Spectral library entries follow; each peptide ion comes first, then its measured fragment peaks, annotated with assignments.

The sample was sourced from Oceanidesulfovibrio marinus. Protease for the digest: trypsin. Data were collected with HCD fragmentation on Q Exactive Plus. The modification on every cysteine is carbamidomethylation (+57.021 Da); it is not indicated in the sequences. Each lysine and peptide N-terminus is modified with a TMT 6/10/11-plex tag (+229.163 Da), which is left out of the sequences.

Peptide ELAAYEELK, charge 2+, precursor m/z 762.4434
• 110.071   0.11
• 120.081   0.06
• 136.075   0.10 = immonium Y
• 159.091   0.15
• 175.119   0.30
• 176.159   0.11
• 188.160   0.06
• 190.603   0.09
• 190.615   0.08
• 190.729   0.05
• 190.739   0.05
• 227.102   0.06
• 229.167   0.06
• 230.170   1.00 = whole tag
• 248.180   0.17
• 287.191   0.05
• 301.671   0.06
• 326.170   0.08
• 331.216   0.21 = a1
• 359.212   0.84 = b1
• 373.255   0.09
• 376.275   0.79 = y1
• 389.683   0.07
• 423.187   0.05
• 441.197   0.07
• 444.300   0.12 = a2
• 472.296   0.47 = b2
• 489.359   0.39 = y2
• 505.319   0.06
• 515.338   0.07 = a3
• 543.333   0.48 = b3
• 580.331   0.06
• 586.376   0.04 = a4
• 599.350   0.07
• 604.387   0.12
• 614.370   0.46 = b4
• 615.330   0.08
• 618.402   0.25 = y3
• 631.323   0.05
• 683.876   0.05
• 712.968   0.11
• 727.359   0.06
• 729.911   0.12
• 734.395   0.05
• 747.445   0.23 = y4
• 753.437   0.16 = precursor-18^2
• 753.926   0.14 = precursor-17^2
• 754.356   0.05
• 777.434   0.20 = b5
• 826.429   0.15
• 906.474   0.20 = b6
• 910.509   0.32 = y5
• 925.498   0.14
• 981.546   0.28 = y6
• 1005.530   0.05
• 1035.518   0.33 = b7
• 1052.582   0.31 = y7
• 1148.603   0.15 = b8
• 1165.669   0.23 = y8
• 1166.653   0.10
• 1294.703   0.14
• 1348.727   0.05
• 1365.740   0.34
• 1366.745   0.69
Reliability: 0.99

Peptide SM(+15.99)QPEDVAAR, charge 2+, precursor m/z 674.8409
• 112.087   0.01 = immonium R-17
• 157.108   0.01 = y1-18
• 158.093   0.02 = y1-17
• 160.706   0.01
• 160.713   0.01
• 175.119   0.09 = y1
• 176.160   0.01
• 178.053   0.01
• 221.379   0.04
• 229.129   0.02 = y2-17
• 230.170   0.07 = whole tag
• 247.197   0.01
• 248.180   0.01
• 289.207   0.03 = a1
• 317.202   0.02 = b1
• 342.129   0.01 = int. PED
• 376.276   0.02
• 400.240   0.01 = b2-64
• 416.261   0.16 = y4
• 467.212   0.01
• 473.329   0.03
• 528.296   0.02 = b3-64
• 531.288   0.02 = y5
• 545.296   0.01
• 545.340   0.01
• 564.302   0.01 = a3
• 592.296   0.02 = b3
• 593.811   0.02
• 599.824   0.01
• 600.319   0.01
• 620.830   0.01
• 633.835   0.02
• 634.791   0.03
• 642.341   0.04
• 642.841   1.00 = precursor-64^2
• 646.341   0.02
• 667.328   0.03
• 754.389   0.01 = b5-64
• 757.383   0.03 = y7
• 869.420   0.07 = b6-64
• 933.417   0.05 = b6
• 942.459   0.01
• 968.481   0.02 = y9-64
• 1032.482   0.01 = b7
• 1055.509   0.01
• 1126.548   0.01
• 1127.543   0.03
• 1130.562   0.01
• 1191.551   0.01
Reliability: 0.99

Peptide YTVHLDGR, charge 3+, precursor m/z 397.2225
• 110.072   1.00 = immonium H
• 112.087   0.03 = immonium R-17
• 112.112   0.07
• 116.071   0.02
• 120.081   0.10
• 136.076   0.08 = immonium Y
• 156.077   0.02
• 158.092   0.05 = y1-17
• 162.091   0.29
• 175.119   0.12 = y1
• 204.138   0.03
• 213.087   0.02
• 215.114   0.04 = y2-17
• 219.149   0.02
• 221.675   0.02
• 221.961   0.03
• 222.964   0.03
• 223.155   0.04 = int. HL-28
• 229.133   0.06
• 230.170   0.20 = whole tag
• 232.140   0.51 = y2
• 240.975   0.02
• 247.181   0.02
• 247.196   0.04
• 248.180   0.05
• 251.150   0.03 = int. HL
• 275.175   0.27
• 279.027   0.03
• 299.159   0.22 = y5^2
• 303.170   0.03
• 322.680   0.02
• 330.141   0.02 = y3-17
• 331.688   0.03
• 340.202   0.05
• 343.713   0.02
• 347.167   0.19 = y3
• 365.708   0.07 = b4^2
• 369.191   0.03
• 375.223   0.04
• 376.275   0.21
• 378.197   0.06
• 382.955   0.04
• 387.202   0.02
• 388.200   0.02
• 393.233   0.09 = b1
• 450.255   0.05
• 460.251   0.27 = y4
• 466.286   0.03 = a2
• 473.292   0.04
• 476.271   0.05 = b2-18
• 479.762   0.02 = b6^2
• 490.318   0.31
• 494.281   0.30 = b2
• 505.256   0.04
• 523.342   0.02
• 529.318   0.02
• 546.278   0.03
• 549.321   0.04
• 565.355   0.07 = a3
• 575.340   0.05 = b3-18
• 593.349   0.30 = b3
• 597.310   0.10 = y5
• 653.380   0.02
• 730.406   0.02 = b4
Reliability: 0.99

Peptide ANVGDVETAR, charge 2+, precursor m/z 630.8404
• 102.055   0.11 = immonium E
• 112.087   0.12 = immonium R-17
• 136.076   0.09
• 155.118   0.19
• 157.108   0.07 = y1-18
• 158.092   0.11 = y1-17
• 159.100   0.10
• 175.119   1.00 = y1
• 183.113   0.09
• 219.079   0.07
• 220.905   0.07
• 220.918   0.06
• 228.602   0.09
• 229.129   0.08 = y2-17
• 230.170   0.44 = whole tag
• 245.076   0.13
• 246.155   0.08 = y2
• 250.610   0.07
• 273.212   0.09 = a1
• 288.202   0.06
• 290.146   0.15
• 301.207   0.25 = b1
• 318.233   0.07
• 320.158   0.10
• 330.176   0.06 = y3-17
• 347.203   0.20 = y3
• 356.151   0.19
• 376.275   0.07
• 377.672   0.20
• 401.270   0.09
• 415.250   0.09 = b2
• 429.265   0.41
• 443.317   0.07
• 453.209   0.33
• 454.737   0.06
• 455.240   0.11
• 461.237   0.06
• 486.323   0.06 = a3
• 514.318   0.07 = b3
• 514.356   0.12
• 542.349   0.15
• 547.385   0.07
• 559.375   0.25
• 567.360   0.08
• 568.234   0.11
• 575.313   0.38 = y5
• 589.296   0.14
• 602.427   0.06
• 608.828   0.08
• 621.840   0.11 = precursor-18^2
• 622.333   0.10 = precursor-17^2
• 655.271   0.07
• 657.376   0.47
• 686.365   0.41 = b5
• 745.386   0.07
• 747.363   0.06 = y7
• 754.356   0.17
• 755.359   0.20
• 785.434   0.08 = b6
• 786.419   0.12
• 914.476   0.13 = b7
• 960.476   0.10 = y9
• 1102.548   0.16
• 1106.558   0.13
Reliability: 0.99

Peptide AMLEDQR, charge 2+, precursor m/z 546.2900
• 112.087   0.02 = immonium R-17
• 116.071   0.01
• 157.108   0.01 = y1-18
• 158.092   0.03 = y1-17
• 175.119   0.10 = y1
• 220.530   0.01
• 220.835   0.01
• 220.846   0.02
• 230.170   0.07 = whole tag
• 267.156   0.01
• 268.140   0.02
• 269.124   0.02
• 273.212   0.02 = a1
• 285.166   0.04 = y2-18
• 286.150   0.08 = y2-17
• 301.207   0.08 = b1
• 303.177   1.00 = y2
• 384.151   0.01
• 404.253   0.01 = a2
• 418.204   0.02 = y3
• 432.247   0.08 = b2
• 517.336   0.02 = a3
• 674.373   0.08 = b4
• 717.414   0.03
• 788.397   0.01
• 789.400   0.46 = b5
• 791.372   0.02 = y6
• 862.409   0.01
• 917.451   0.01 = b6
• 933.444   0.03
• 934.446   0.05
• 937.454   0.03
Reliability: 0.95